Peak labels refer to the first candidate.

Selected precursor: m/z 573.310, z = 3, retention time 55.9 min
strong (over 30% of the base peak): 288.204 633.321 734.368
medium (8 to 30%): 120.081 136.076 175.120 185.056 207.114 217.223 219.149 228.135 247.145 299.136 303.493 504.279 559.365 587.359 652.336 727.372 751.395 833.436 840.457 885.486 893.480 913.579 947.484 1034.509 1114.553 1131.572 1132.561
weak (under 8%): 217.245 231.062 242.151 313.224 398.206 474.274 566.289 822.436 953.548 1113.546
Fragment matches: 175.120 (y1 +R), 288.204 (y2 +L), 504.279 (y4 +TD), 633.321 (y5 +E), 734.368 (y6 +T), 833.436 (y7 +V), 947.484 (y8 +N), 1034.509 (y9 +S), 1131.572 (y10 +P), 566.289 (y10^2+), 247.145 (b2 +VF), 474.274 (b5 +LGG), 587.359 (b6 +L), 885.486 (b9 +PSN), 1113.546 (y10-H2O), 1114.553 (y10-NH3), 219.149 (a2), 559.365 (a6), 228.135 (int LGG), 299.136 (int PSN), 398.206 (int PSNV), 120.081 (F immonium)
Assignment: VFLGGLPSNVTETDLR, probability 99%
Molecular formula: C76H124N20O25
Intensity explained: 72%
Bonds covered: 11 of 15
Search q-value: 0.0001
Observed mass: 1716.908 Da
Order taken from the database: V1-F2, L3-G5, T13-D14

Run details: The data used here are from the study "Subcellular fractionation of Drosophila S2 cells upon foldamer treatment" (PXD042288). Derived from Drosophila melanogaster. Sample conditions: material: cultured cells; medium: Schneider's Drosophila medium; time: 48 h. The peptides come from proteins digested with trypsin. MS/MS on Q Exactive HF, fragmentation by HCD.